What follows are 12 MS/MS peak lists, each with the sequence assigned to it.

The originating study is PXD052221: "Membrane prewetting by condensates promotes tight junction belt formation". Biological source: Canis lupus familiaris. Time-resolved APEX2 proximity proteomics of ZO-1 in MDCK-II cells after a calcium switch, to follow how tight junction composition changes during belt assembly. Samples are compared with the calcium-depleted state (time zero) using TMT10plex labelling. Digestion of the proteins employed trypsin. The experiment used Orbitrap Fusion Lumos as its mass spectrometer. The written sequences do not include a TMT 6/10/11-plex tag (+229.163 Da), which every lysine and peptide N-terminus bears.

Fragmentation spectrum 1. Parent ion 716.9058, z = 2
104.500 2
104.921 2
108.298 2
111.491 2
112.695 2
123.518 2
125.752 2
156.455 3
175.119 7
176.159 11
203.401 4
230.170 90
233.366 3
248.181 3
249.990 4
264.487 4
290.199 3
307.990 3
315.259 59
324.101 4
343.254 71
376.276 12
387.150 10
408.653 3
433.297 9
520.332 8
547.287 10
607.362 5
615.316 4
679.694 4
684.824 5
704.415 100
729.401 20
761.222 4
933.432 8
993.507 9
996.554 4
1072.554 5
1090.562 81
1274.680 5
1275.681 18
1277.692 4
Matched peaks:
whole tag 230.170
a1 315.259
b1 343.254
y1 376.276
internal-PSSD 387.150
y2 433.297
y3 520.332
y4 607.362
y5 704.415
b5 729.401
y8 993.507
y9-H2O 1072.554
y9 1090.562
First choice: IPSSDPSSGK
Conf.: very strong
Alternatives: none
Backbone bonds with an ion: 7 of 9 | Observed mass: 1431.797 Da

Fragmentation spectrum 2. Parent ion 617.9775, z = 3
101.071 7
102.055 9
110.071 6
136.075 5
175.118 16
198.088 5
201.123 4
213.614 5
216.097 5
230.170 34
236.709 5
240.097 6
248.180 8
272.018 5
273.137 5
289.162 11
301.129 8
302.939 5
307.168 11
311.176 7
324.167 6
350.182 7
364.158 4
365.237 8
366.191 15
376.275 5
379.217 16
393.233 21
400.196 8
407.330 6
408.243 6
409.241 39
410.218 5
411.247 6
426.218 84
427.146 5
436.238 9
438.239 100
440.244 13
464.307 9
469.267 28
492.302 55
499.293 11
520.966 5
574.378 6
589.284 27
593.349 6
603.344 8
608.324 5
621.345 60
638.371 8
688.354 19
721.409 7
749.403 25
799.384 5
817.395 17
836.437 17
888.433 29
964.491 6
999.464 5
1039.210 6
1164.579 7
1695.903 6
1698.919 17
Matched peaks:
immonium Q 101.071
immonium E 102.055
immonium H 110.071
immonium Y 136.075
y1 175.118
internal-QS-H2O 198.088
y3²⁺ 213.614
internal-QS 216.097
whole tag 230.170
internal-YH-CO 273.137
y2 289.162
internal-YH 301.129
a1 365.237
b1 393.233
y6-H2O²⁺ 400.196
y3 426.218
a2 464.307
b2 492.302
y4 589.284
a3 593.349
b3 621.345
y5 688.354
a4 721.409
b4 749.403
y6-H2O 799.384
y6 817.395
b5 836.437
y7 888.433
b6 964.491
y8-NH3 999.464
b8 1164.579
First choice: YVEQSQAEVYHNR
Conf.: very strong
Alternatives: none
Backbone bonds with an ion: 12 of 12 | Observed mass: 1850.911 Da

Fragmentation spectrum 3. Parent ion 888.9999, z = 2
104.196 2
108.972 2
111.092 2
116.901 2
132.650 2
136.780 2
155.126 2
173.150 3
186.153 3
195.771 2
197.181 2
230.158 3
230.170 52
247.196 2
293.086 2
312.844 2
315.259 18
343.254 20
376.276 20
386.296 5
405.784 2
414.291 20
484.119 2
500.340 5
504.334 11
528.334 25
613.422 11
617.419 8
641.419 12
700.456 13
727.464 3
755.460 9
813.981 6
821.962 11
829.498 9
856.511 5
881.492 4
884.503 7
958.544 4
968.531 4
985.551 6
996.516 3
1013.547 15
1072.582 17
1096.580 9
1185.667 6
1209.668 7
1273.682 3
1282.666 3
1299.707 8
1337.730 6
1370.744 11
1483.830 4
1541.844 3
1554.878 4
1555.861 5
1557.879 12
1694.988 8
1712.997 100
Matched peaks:
whole tag 230.170
a1 315.259
b1 343.254
y1 376.276
a2 386.296
b2 414.291
a3 500.340
y2 504.334
b3 528.334
a4 613.422
y3 617.419
b4 641.419
y4-CH4SO 700.456
a5 727.464
b5 755.460
y5-CH4SO 829.498
a6 856.511
b6 884.503
y6-CH4SO 958.544
a7 985.551
b7-NH3 996.516
b7 1013.547
y7-CH4SO 1072.582
b8-CH4SO 1096.580
y8-CH4SO 1185.667
b9-CH4SO 1209.668
y9-CH4SO 1299.707
b10-CH4SO 1337.730
y10-CH4SO 1370.744
First choice: LANINEEM[Oxidation]LQK
Conf.: very strong
Alternatives: none
Backbone bonds with an ion: 10 of 10 | Observed mass: 1775.985 Da

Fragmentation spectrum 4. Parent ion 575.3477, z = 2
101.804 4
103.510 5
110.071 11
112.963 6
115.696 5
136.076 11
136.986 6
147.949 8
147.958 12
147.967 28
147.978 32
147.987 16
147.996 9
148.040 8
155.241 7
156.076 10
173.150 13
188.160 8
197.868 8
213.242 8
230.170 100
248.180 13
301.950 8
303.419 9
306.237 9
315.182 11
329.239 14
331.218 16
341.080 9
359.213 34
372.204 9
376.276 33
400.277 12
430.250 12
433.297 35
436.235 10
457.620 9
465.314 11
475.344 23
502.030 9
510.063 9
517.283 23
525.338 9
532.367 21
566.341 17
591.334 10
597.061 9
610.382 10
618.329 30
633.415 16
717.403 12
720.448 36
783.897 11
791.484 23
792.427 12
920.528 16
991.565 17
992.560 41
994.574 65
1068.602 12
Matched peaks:
whole tag 230.170
a1 331.218
b1 359.213
y1 376.276
b2 430.250
y2 433.297
b3 517.283
y3 532.367
parent-H2O²⁺ 566.341
b4 618.329
y4 633.415
b5 717.403
y5 720.448
y6 791.484
First choice: EASTVGK
Conf.: very strong
Alternatives: none
Backbone bonds with an ion: 6 of 6 | Observed mass: 1148.681 Da

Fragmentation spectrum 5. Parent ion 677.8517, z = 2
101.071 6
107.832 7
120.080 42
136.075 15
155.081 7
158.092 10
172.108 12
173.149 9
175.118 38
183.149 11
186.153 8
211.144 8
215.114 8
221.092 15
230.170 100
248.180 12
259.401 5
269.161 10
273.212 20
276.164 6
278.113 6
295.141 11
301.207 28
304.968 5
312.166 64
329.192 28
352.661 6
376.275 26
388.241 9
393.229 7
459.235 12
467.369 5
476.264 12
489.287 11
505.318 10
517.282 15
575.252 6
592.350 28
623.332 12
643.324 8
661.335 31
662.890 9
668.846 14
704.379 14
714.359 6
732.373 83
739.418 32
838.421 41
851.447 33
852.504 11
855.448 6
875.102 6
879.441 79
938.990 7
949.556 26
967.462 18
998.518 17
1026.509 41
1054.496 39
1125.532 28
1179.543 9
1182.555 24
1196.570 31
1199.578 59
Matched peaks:
immonium F 120.080
internal-PG 155.081
y1-NH3 158.092
y1 175.118
y2-NH3 215.114
whole tag 230.170
a1 273.212
b1 301.207
y5²⁺ 312.166
y3 329.192
b2 388.241
y4-NH3 459.235
y4 476.264
a3 489.287
b3 517.282
y5 623.332
b5-H2O 643.324
b5 661.335
parent-H2O²⁺ 668.846
a6 704.379
b6-H2O 714.359
b6 732.373
y8 838.421
a7 851.447
b7 879.441
y9 967.462
a8 998.518
b8 1026.509
y10 1054.496
First choice: ASEGSAFFPGR
Conf.: very strong
Alternatives: none
Backbone bonds with an ion: 8 of 10 | Observed mass: 1353.689 Da

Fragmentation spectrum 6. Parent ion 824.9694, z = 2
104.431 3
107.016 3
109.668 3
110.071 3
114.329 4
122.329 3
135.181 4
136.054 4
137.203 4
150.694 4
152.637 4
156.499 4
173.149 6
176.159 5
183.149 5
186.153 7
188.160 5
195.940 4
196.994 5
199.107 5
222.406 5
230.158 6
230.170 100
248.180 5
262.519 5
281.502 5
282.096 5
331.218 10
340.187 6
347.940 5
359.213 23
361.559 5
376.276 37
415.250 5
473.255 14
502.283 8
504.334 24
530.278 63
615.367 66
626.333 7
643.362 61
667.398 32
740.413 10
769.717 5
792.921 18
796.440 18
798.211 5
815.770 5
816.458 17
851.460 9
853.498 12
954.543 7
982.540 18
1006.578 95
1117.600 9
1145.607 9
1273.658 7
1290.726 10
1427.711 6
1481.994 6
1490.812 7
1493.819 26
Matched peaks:
whole tag 230.170
a1 331.218
internal-PLE 340.187
b1 359.213
y1 376.276
b2 473.255
a3 502.283
y2 504.334
b3 530.278
a4 615.367
b4-NH3 626.333
b4 643.362
y3 667.398
b5 740.413
y4 796.440
parent-NH3²⁺ 816.458
b6 853.498
a7 954.543
b7 982.540
y6 1006.578
b8 1145.607
b9 1273.658
y9 1290.726
First choice: ENGLPLEYQK
Conf.: very strong
Alternatives: none
Backbone bonds with an ion: 9 of 9 | Observed mass: 1647.924 Da

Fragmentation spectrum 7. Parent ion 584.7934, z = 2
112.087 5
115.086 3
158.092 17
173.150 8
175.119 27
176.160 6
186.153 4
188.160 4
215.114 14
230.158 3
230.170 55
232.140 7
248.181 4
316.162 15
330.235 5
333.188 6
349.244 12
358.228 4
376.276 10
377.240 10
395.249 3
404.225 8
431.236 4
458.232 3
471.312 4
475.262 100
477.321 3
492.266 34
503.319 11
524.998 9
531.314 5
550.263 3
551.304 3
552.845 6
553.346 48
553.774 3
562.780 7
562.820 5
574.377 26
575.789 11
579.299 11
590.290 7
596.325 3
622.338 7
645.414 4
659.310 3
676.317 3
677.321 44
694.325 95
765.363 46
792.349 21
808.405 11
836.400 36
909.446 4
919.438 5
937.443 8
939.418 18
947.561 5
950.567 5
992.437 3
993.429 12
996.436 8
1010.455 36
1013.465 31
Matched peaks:
immonium R-NH3 112.087
y1-NH3 158.092
y1 175.119
y2-NH3 215.114
whole tag 230.170
y2 232.140
y3-NH3 316.162
y3 333.188
a1 349.244
b1 377.240
y4 404.225
y5-NH3 458.232
y5 475.262
b2 492.266
a3 551.304
parent-H2O²⁺ 575.789
b3 579.299
y6 590.290
y7-H2O 659.310
b4-H2O 676.317
y7 677.321
b4 694.325
b5 765.363
y8 792.349
a6 808.405
b6 836.400
a7 909.446
b7-H2O 919.438
b7 937.443
First choice: FDSDAATGR
Conf.: very strong
Alternatives: none
Backbone bonds with an ion: 8 of 8 | Observed mass: 1167.572 Da

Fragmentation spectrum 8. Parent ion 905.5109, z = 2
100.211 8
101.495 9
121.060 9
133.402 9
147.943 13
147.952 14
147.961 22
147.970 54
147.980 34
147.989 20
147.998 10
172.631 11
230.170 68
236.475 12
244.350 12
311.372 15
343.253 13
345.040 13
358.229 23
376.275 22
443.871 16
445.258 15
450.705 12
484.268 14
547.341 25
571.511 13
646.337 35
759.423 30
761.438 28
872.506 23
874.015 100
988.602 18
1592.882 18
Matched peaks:
whole tag 230.170
b1 358.229
y1 376.275
b2 445.258
b4 646.337
b5 759.423
y5-CH4SO 761.438
b6 872.506
First choice: QSSNILISTM[Oxidation]NK
Conf.: very strong
Alternatives: none
Backbone bonds with an ion: 6 of 11 | Observed mass: 1809.007 Da

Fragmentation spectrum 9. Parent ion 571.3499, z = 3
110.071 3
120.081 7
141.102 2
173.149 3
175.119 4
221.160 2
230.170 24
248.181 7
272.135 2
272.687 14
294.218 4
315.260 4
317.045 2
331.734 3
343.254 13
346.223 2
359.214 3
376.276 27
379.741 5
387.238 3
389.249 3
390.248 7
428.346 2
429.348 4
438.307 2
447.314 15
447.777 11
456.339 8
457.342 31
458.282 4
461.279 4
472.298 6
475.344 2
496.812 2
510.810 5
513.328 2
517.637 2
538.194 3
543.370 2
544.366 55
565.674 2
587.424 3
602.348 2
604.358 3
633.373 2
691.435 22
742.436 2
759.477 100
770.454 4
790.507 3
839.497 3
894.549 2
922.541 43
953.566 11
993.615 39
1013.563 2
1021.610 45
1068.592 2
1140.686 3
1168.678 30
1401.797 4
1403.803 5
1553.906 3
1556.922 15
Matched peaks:
immonium F 120.081
whole tag 230.170
y3²⁺ 272.687
b1²⁺ 294.218
y4²⁺ 346.223
y1 376.276
y5-NH3²⁺ 387.238
y2 447.314
y3 544.366
parent-NH3³⁺ 565.674
b1 587.424
b7²⁺ 633.373
y4 691.435
b3 759.477
y5 790.507
a4 894.549
b4 922.541
y6 953.566
a5 993.615
b5 1021.610
y7 1068.592
a6 1140.686
b6 1168.678
First choice: KGDYVFPAK
Conf.: very strong
Alternatives: none
Backbone bonds with an ion: 8 of 8 | Observed mass: 1711.028 Da

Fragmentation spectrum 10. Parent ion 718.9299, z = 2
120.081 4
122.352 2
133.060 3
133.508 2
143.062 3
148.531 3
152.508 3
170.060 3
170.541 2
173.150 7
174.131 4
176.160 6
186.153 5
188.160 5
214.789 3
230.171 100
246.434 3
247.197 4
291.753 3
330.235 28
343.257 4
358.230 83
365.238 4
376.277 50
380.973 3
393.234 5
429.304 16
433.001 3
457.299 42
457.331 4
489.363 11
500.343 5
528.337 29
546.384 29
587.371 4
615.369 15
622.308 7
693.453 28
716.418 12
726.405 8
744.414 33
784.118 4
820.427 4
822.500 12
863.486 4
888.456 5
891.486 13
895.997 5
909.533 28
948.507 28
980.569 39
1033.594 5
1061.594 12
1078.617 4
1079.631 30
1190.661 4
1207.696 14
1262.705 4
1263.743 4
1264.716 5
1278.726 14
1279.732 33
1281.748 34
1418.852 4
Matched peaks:
immonium F 120.081
whole tag 230.171
a1 330.235
b1 358.230
y1 376.277
a2 429.304
b2 457.299
y2 489.363
a3 500.343
b3 528.337
y3 546.384
a4 587.371
b4 615.369
y4 693.453
a5 716.418
b5-H2O 726.405
b5 744.414
y5 822.500
a6 863.486
b6 891.486
y6 909.533
b7 948.507
y7 980.569
a8 1033.594
b8 1061.594
y8 1079.631
First choice: QVASEFGLK
Conf.: very strong
Alternatives: none
Backbone bonds with an ion: 8 of 8 | Observed mass: 1435.845 Da

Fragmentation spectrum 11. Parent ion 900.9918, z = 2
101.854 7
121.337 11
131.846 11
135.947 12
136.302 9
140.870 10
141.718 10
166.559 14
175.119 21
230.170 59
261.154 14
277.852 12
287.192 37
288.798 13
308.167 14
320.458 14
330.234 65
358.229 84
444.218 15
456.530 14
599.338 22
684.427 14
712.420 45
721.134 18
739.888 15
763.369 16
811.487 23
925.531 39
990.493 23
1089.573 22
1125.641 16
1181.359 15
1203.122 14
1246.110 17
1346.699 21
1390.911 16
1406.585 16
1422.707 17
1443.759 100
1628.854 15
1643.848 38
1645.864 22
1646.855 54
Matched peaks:
y1 175.119
whole tag 230.170
b1 287.192
a2 330.234
b2 358.229
y4-NH3 444.218
b5 599.338
a6 684.427
b6 712.420
y7 763.369
b7 811.487
b8 925.531
y9 990.493
y10 1089.573
b10 1125.641
y13 1346.699
y14 1443.759
First choice: GAPGSIVNISSQASQR
Conf.: very strong
Alternatives: none
Backbone bonds with an ion: 10 of 15 | Observed mass: 1799.969 Da

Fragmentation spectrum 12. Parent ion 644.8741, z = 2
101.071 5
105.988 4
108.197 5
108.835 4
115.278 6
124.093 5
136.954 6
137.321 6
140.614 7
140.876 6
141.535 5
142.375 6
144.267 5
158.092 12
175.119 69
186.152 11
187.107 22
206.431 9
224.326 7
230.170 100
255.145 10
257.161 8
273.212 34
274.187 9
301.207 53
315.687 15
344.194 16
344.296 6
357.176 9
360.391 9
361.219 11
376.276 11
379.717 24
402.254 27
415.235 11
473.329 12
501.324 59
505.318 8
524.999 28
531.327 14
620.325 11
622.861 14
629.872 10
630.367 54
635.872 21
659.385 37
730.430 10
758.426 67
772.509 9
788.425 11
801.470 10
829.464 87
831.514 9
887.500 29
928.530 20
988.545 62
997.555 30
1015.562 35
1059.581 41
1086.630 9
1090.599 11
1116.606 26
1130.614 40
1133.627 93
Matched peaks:
immonium Q 101.071
y1-NH3 158.092
y1 175.119
internal-VS 187.107
whole tag 230.170
y2-NH3 257.161
a1 273.212
y2 274.187
b1 301.207
y3-NH3 344.194
internal-VEQ 357.176
y3 361.219
b2 402.254
a3 473.329
b3 501.324
y5 531.327
b4 630.367
parent-H2O²⁺ 635.872
y6 659.385
a5 730.430
b5 758.426
y7 788.425
a6 801.470
b6 829.464
y8 887.500
b7 928.530
y9 988.545
b8-H2O 997.555
b8 1015.562
First choice: ATVEQAVSVR
Conf.: very strong
Alternatives: none
Backbone bonds with an ion: 9 of 9 | Observed mass: 1287.734 Da